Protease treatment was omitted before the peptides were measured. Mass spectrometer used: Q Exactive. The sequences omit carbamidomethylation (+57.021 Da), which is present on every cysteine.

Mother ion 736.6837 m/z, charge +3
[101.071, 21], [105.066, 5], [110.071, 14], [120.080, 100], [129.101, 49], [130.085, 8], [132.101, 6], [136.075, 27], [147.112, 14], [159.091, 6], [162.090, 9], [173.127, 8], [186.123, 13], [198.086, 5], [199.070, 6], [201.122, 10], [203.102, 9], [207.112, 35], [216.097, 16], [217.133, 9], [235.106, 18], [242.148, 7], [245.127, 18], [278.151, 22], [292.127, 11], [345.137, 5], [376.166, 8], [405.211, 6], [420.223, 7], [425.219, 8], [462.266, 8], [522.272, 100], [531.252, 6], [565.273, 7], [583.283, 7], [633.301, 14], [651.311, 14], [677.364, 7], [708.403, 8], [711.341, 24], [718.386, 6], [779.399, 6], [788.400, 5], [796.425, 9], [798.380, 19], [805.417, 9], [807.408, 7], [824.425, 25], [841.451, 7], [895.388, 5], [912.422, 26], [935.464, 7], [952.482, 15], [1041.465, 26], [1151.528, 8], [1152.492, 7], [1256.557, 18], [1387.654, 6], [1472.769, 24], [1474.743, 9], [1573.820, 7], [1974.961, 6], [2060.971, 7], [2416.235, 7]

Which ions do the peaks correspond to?
- y1, 147.112
- y2, 278.151
- y3, 425.219
- y4, 522.272
- y5, 651.311
- y6, 798.380
- y7, 912.422
- y8, 1041.465
- y10, 1256.557
- y17, 2060.971
- b2, 235.106
- b3, 292.127
- b4, 420.223
- b5, 583.283
- b6, 711.341
- b7, 824.425
- b8, 952.482
- y1-H2O, 129.101
- y1-NH3, 130.085
- y5-H2O, 633.301
- y7-NH3, 895.388
- y9-NH3, 1152.492
- b5-H2O, 565.273
- b8-NH3, 935.464
- a2, 207.112
- a7, 796.425
- GK internal, 186.123
- QS-H2O internal, 198.086
- QS internal, 216.097
- PF-CO internal, 217.133
- QL internal, 242.148
- PF internal, 245.127
- SQE internal, 345.137
- PFM internal, 376.166
- YQL internal, 405.211
- immonium Q, 101.071
- immonium F, 120.080
- immonium Y, 136.075

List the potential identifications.
FSGKYQLQSQENFEPFMK - 99%

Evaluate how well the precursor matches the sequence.
The calculated m/z equals 736.6859; accordingly, the error equals -2.9 ppm.

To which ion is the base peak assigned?
m/z 120.080 is immonium F: the immonium ion of phenylalanine.